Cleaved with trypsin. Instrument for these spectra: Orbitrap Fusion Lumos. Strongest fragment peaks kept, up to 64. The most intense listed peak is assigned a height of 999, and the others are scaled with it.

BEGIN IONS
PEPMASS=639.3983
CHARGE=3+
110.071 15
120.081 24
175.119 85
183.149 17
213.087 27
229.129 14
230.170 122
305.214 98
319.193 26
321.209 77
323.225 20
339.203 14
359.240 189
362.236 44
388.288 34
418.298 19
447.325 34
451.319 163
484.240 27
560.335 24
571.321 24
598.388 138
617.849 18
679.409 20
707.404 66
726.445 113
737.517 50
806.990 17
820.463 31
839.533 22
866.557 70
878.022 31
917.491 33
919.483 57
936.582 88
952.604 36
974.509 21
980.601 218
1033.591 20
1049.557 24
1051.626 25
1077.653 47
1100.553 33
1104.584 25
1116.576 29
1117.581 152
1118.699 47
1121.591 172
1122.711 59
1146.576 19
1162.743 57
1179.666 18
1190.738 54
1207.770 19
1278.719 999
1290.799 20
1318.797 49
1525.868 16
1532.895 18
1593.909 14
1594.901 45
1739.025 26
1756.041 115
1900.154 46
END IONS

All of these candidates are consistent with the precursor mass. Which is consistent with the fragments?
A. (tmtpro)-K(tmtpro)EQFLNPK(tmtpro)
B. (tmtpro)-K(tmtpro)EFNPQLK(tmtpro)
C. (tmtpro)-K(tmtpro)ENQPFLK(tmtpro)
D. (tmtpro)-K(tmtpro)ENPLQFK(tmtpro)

Chosen: D ((tmtpro)-K(tmtpro)ENPLQFK(tmtpro)). Matched b and y fragment ions: 4 for A, 4 for B, 6 for C and 12 for D.

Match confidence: 0.99
Explained peaks: 120.081 (imm(F)), 305.214 (intact tag), 339.203 (PLQ internal), 451.319 (y1+), 598.388 (y2+), 726.445 (y3+), 737.517 (b1+), 839.533 (y4+), 866.557 (b2+), 936.582 (y5+), 952.604 (a3+), 980.601 (b3+), 1033.591 (y6-NH3+), 1077.653 (b4+), 1162.743 (a5+), 1179.666 (y7+), 1190.738 (b5+), 1290.799 (a6+), 1318.797 (b6+)